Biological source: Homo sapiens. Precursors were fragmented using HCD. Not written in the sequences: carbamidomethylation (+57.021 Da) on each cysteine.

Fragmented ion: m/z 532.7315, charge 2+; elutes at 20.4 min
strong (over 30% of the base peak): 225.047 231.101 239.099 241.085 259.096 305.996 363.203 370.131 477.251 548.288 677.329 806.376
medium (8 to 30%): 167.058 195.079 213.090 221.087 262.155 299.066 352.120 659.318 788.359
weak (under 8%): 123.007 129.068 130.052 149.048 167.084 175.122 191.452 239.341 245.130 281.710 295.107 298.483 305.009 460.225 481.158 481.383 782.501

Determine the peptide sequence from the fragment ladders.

The precursor ion (m/z 532.7315, charge 2+) has a neutral mass of 1063.448 Da.

y fragments, read from the C-terminus, starting with one water and one proton (19.018):
y1 175.122: +156.104 = R
y2 262.155: +87.033 = S
y3 363.203: +101.048 = T
y4 477.251: +114.048 = N
y5 548.288: +71.037 = A
y6 677.329: +129.041 = E
y7 806.376: +129.047 = E
Beyond the last y ion, up to the whole peptide (MH+): 258.08 = a mass that would fit E + E

From these steps alone: {258.08}EEANTSR.

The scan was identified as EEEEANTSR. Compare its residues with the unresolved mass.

- EE: calculated 258.085, observed 258.08
Peptide mass: 1063.442 Da (calculated).

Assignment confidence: 99%
Fragment assignments: 175.122 (y1) | 262.155 (y2) | 363.203 (y3) | 477.251 (y4) | 548.288 (y5) | 677.329 (y6) | 806.376 (y7) | 259.096 (b2) | 245.130 (y2-NH3) | 460.225 (y4-NH3) | 659.318 (y6-H2O) | 788.359 (y7-H2O) | 241.085 (b2-H2O) | 370.131 (b3-H2O) | 231.101 (a2)